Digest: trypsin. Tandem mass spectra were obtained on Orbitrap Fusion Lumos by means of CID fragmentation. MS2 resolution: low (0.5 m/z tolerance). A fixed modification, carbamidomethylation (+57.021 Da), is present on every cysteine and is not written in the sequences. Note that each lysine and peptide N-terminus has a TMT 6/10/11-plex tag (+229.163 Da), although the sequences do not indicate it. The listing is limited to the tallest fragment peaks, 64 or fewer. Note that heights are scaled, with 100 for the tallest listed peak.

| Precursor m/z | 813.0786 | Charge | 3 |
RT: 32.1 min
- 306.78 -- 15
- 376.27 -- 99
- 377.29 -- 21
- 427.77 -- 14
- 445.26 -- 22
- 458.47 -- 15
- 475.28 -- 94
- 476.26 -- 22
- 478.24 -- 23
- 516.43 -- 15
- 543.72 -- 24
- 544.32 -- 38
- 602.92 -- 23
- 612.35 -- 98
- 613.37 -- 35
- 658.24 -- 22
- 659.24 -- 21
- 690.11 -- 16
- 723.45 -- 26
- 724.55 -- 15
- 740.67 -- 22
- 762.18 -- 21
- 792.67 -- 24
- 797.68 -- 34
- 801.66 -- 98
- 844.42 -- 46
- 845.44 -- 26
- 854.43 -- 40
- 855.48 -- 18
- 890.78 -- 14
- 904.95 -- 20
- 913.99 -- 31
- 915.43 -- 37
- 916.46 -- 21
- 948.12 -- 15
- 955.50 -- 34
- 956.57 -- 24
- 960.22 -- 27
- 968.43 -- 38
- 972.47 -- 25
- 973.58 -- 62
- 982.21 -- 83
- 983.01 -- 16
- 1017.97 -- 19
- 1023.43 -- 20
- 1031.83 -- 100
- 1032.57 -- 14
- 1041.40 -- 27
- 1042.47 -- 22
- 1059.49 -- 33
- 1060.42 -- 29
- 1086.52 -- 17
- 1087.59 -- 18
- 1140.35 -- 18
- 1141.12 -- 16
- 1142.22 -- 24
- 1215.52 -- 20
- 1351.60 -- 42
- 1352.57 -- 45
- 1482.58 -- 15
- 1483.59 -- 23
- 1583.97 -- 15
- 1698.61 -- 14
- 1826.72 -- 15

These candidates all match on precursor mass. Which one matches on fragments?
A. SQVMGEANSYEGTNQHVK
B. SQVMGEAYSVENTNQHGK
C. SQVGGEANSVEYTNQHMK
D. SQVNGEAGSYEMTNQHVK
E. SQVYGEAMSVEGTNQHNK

Result: D, SQVNGEAGSYEMTNQHVK. How many b and y ions does each candidate match? 16 for A, 5 for B, 9 for C, 28 for D and 4 for E.

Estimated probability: 99%
Fragment annotation: 376.27 (y1), 475.28 (y2), 612.35 (y3), 306.78 (y3^2+), 854.43 (y5), 427.77 (y5^2+), 955.50 (y6), 478.24 (y6^2+), 1086.52 (y7), 543.72 (y7^2+), 1215.52 (y8), 690.11 (y9^2+), 762.18 (y11^2+), 797.68 (y12^2+), 890.78 (y14^2+), 445.26 (b2), 544.32 (b3), 658.24 (b4), 844.42 (b6), 915.43 (b7), 972.47 (b8), 1059.49 (b9), 1351.60 (b11), 1482.58 (b12), 792.67 (b13^2+), 982.21 (b16^2+), 1031.83 (b17^2+), 723.45 (y4-17), 602.92 (b10-18^2+), 377.29 (y1 M+1), 476.26 (y2 M+1), 613.37 (y3 M+1), 724.55 (y4-17 M+1), 845.44 (b6 M+1), 855.48 (y5 M+1), 916.46 (b7 M+1), 956.57 (y6 M+1)